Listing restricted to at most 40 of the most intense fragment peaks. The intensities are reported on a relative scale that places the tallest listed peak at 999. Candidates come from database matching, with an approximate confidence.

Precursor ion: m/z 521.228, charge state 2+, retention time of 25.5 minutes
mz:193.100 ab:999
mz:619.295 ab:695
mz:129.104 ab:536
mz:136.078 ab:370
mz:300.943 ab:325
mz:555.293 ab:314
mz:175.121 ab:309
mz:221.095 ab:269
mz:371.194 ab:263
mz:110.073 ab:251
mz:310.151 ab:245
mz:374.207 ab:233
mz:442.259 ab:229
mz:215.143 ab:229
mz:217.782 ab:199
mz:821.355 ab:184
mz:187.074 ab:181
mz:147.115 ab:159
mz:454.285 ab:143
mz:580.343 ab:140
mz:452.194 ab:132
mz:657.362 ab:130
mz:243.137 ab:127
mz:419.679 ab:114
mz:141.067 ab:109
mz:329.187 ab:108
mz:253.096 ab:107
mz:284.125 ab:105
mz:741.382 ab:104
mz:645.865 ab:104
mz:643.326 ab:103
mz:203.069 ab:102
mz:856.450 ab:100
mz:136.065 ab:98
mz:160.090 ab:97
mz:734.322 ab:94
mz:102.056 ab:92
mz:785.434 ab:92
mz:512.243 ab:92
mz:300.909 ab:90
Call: GYSDPEM[+15.9949]AR
Match probability: 98%
PTMs: oxidation on M7 | Matched intensity: 43% | From protein: DNA polymerase III subunit delta (BTBSAS_110020, A0A1D2KIY1)
Fragment assignments: {"immonium E": 102.056, "immonium Y": 136.078, "y1+": 175.121, "a2+": 193.100, "b2+": 221.095, "y5++": 310.151, "y5-CH4SO+": 555.293, "y5+": 619.295, "y6+": 734.322, "y7+": 821.355}

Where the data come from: Experimental condition: material: bacterial cells; medium: meat simulation medium; time: exponential growth phase. The proteins underwent trypsin digestion. The spectra come from Q Exactive HF-X, and fragmentation was by HCD.